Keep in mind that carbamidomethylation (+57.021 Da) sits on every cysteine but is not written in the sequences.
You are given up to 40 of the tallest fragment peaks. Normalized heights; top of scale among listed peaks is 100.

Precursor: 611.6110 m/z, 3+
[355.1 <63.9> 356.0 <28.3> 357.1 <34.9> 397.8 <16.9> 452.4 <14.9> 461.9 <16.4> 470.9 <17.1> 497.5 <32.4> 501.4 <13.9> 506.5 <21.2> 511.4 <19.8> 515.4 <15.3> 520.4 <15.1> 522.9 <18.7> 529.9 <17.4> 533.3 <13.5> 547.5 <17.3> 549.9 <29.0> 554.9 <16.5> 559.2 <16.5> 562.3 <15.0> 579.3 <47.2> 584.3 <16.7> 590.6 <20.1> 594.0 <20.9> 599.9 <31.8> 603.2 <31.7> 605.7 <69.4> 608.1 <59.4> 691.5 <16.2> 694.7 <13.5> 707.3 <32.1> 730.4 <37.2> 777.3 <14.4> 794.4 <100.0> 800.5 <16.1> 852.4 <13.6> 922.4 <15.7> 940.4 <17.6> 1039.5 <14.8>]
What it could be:
* ENHAKADSSVSQEQM[Oxidation]R (fairly high, 90%)
Chemical formula: C71H117N25O30S | Calculated monoisotopic mass: 1831.8119 Da | Backbone bonds with an ion: 6 of 15 | From protein: Protein kinase C and casein kinase substrate in neurons protein 3 isoform X1 (PACSIN3, A0ABM5F9P9) | Neutral mass: 1831.811 Da | Residues the ladder does not order: N2-A4, K5-S9, E13-R16
Peak labels:
794.4	y6+
605.7	prec-H2O+++
579.3	y4+
707.3	y5+
511.4	b10-H2O++
940.4	b9+
470.9	b9++
397.8	y6++
554.9	b11-H2O++
691.5	y12++
922.4	b9-H2O+
520.4	b10++
562.3	b5-H2O+ or y4-NH3+
1039.5	b10+
777.3	y6-NH3+
852.4	y15++

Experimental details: Material from Pogona vitticeps was analysed. Proteolytic enzyme: trypsin. Mass spectrometer used: Orbitrap Fusion Lumos. The fragment scans are low resolution (about ±0.5 m/z).